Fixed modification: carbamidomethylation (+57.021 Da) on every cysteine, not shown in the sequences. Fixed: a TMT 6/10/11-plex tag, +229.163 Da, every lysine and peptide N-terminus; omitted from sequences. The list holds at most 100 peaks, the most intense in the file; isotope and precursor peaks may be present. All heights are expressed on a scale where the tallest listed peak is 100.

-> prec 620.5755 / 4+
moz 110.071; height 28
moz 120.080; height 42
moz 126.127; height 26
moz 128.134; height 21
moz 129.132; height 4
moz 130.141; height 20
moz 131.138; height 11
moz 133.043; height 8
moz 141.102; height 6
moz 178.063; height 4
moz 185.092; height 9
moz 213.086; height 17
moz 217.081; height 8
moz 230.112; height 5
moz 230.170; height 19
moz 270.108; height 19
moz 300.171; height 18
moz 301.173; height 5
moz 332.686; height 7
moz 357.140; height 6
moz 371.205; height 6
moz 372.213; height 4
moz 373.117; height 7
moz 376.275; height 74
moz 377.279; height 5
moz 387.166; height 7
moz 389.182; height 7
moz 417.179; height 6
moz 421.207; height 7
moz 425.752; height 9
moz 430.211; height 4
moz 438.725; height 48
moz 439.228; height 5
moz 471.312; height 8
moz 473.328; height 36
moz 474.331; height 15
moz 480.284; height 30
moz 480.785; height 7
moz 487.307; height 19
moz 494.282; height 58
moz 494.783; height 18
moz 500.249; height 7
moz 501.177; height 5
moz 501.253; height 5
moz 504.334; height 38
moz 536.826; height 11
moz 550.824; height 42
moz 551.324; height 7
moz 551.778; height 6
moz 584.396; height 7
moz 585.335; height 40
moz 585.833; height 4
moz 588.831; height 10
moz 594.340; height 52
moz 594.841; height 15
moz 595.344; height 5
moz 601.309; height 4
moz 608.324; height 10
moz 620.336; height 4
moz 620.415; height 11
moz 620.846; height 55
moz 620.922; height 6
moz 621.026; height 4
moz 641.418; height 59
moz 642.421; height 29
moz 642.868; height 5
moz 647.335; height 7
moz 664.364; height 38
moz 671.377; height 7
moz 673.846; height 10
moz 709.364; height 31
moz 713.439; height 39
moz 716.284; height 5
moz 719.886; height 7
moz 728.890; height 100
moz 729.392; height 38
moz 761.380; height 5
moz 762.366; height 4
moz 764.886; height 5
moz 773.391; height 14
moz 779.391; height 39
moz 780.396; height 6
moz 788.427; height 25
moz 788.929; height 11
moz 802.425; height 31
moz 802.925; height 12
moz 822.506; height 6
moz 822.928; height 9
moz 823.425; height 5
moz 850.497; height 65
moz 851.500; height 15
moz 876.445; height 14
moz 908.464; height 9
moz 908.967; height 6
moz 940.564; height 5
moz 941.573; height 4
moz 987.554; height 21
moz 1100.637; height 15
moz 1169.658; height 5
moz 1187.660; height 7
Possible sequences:
  IQLEHHISPGDFPDCQK, probability 99%
Mods: only the fixed ones
Molecular formula: C104[13C]8H173N27[15N]2O32S
Backbone bonds with an ion: 15 of 16
Source protein: EH domain containing 2 (EHD2, A0ABI8ACV1)
Fragment matches:
- 110.071: imm H
- 120.080: imm F
- 126.127: tag reporter
- 128.134: tag reporter
- 129.132: tag reporter
- 130.141: tag reporter
- 131.138: tag reporter
- 133.043: imm C(cam)
- 185.092: int(SP)
- 213.086: int(PD)
- 230.170: cleaved tag
- 270.108: int(PGD)
- 332.686: y3++
- 357.140: int(SPGD)
- 373.117: int(PDC)
- 376.275: y1
- 377.279: y1 M+1
- 417.179: int(PGDF)
- 425.752: b5++
- 430.211: y5-NH3++
- 438.725: y5++
- 439.228: y5++ M+1
- 471.312: b2
- 487.307: y2-NH3
- 494.282: b6++
- 494.783: b6++ M+1
- 501.177: int(PDCQ)
- 504.334: y2
- 550.824: b7++
- 551.324: b7++ M+1
- 584.396: b3
- 585.335: b8-H2O++
- 585.833: b8-H2O++ M+1
- 594.340: b8++
- 594.841: b8++ M+1
- 595.344: b8++ M+2
- 642.868: b9++
- 647.335: y3-NH3
- 664.364: y3
- 671.377: b10++
- 713.439: b4
- 719.886: b11-H2O++
- 728.890: b11++
- 729.392: b11++ M+1
- 761.380: y4-H2O
- 762.366: y4-NH3
- 779.391: y4
- 780.396: y4 M+1
- 802.425: b12++
- 802.925: b12++ M+1
- 822.506: a5
- 850.497: b5
- 851.500: b5 M+1
- 876.445: y5
- 908.464: b14++
- 908.967: b14++ M+1
- 987.554: b6
- 1100.637: b7
- 1169.658: b8-H2O

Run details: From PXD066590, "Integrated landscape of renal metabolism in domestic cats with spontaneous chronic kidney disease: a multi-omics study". In terms of species, the sample is from Felis catus. Conditions of this sample: material: kidney medulla. Enzymatic digestion was performed using trypsin. For these measurements the instrument was Orbitrap Fusion Lumos.